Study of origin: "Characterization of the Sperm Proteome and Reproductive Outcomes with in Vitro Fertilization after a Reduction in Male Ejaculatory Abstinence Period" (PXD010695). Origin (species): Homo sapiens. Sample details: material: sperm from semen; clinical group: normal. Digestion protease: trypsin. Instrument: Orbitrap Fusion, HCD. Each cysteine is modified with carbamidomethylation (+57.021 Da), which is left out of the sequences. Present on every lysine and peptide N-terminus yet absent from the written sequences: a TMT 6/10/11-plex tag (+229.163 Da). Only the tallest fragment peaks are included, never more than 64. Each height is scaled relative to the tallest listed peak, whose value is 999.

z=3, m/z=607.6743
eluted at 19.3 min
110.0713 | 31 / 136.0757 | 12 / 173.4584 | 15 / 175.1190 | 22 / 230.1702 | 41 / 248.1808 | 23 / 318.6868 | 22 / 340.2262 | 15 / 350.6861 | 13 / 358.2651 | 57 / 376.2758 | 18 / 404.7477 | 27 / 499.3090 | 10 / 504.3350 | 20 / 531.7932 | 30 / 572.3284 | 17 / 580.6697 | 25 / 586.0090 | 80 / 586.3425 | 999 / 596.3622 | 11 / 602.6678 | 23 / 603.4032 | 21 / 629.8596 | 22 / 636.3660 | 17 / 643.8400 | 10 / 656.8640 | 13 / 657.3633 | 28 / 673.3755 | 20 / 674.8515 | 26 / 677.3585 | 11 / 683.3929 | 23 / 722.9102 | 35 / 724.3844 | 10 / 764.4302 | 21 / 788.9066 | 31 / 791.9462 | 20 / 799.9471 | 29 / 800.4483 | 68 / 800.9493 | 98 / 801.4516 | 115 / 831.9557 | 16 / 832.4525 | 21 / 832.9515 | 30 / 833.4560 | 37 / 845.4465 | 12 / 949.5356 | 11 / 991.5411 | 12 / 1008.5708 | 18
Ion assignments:
m/z 586.3425: prec-CH4SO³⁺
m/z 230.1702: whole tag
m/z 722.9102: y10²⁺
m/z 110.0713: immonium H
m/z 404.7477: y4²⁺
m/z 629.8596: y8²⁺
m/z 175.1190: y1
m/z 673.3755: y9²⁺
m/z 1008.5708: y6
m/z 636.3660: b4-CH4SO
m/z 340.2262: y3²⁺
m/z 350.6861: b4²⁺
m/z 991.5411: y6-NH3
m/z 949.5356: b7-CH4SO
m/z 499.3090: b3-CH4SO
Peptide candidates: {"M(ox)VSHLAEEFKR": "90%"}
PTMs: oxidation on M1
Formula: C75[13C]8H135N19[15N]2O22S
Monoisotopic mass: 1820.0020 Da
Source protein: Heat shock-related 70 kDa protein 2 (HSPA2, P54652)
Position in protein: 240-250
Taxon: Homo sapiens
Precursor neutral mass: 1820.001 Da